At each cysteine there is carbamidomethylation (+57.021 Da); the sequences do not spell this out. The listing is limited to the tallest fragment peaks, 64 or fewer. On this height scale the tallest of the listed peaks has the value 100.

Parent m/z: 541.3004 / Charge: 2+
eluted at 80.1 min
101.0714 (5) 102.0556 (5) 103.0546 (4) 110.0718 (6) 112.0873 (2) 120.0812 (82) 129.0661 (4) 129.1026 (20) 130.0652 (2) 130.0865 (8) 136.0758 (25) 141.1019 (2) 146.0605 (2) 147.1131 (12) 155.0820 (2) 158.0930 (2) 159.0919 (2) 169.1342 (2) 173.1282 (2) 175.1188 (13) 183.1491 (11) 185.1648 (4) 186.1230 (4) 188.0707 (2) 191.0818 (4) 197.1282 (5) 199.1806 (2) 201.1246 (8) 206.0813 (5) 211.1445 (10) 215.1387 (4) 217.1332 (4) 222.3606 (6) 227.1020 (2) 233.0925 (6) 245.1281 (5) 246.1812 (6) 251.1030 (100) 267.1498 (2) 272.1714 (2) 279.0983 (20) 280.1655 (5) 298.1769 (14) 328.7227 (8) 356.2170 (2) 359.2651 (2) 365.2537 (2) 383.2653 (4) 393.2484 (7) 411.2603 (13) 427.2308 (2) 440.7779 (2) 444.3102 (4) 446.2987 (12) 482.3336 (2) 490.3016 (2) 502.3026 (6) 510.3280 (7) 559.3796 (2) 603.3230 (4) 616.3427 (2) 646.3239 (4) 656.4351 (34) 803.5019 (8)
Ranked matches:
1) DYFPISLVK	99%
Modifications: none
Elemental formula: C53H80N10O14
Calculated monoisotopic mass: 1080.5855 Da
Species: Homo sapiens
Peak annotations: 120.0812 (imm F), 129.1026 (y1-H2O), 130.0865 (y1-NH3), 136.0758 (imm Y), 147.1131 (y1), 173.1282 (int(IS-CO)), 183.1491 (int(PI-CO)), 201.1246 (int(IS)), 211.1445 (int(PI)), 215.1387 (y4-NH3++), 217.1332 (int(FP-CO)), 245.1281 (int(FP)), 246.1812 (y2), 251.1030 (a2), 279.0983 (b2), 280.1655 (int(PIS-H2O)), 298.1769 (int(PIS)), 328.7227 (y6++), 359.2651 (y3), 393.2484 (y7-H2O++), 411.2603 (int(PISL)), 446.2987 (y4), 510.3280 (int(PISLV)), 559.3796 (y5), 656.4351 (y6), 803.5019 (y7)

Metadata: Organism of origin: Homo sapiens. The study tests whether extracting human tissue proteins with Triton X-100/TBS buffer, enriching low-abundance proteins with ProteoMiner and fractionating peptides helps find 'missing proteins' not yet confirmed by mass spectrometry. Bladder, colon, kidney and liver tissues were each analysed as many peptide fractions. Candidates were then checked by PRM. Recorded for this sample: material: colon tissue; method: LC-MS/MS, Q Exactive HF. Enzymatic digestion was performed using trypsin. The fragments were produced by HCD.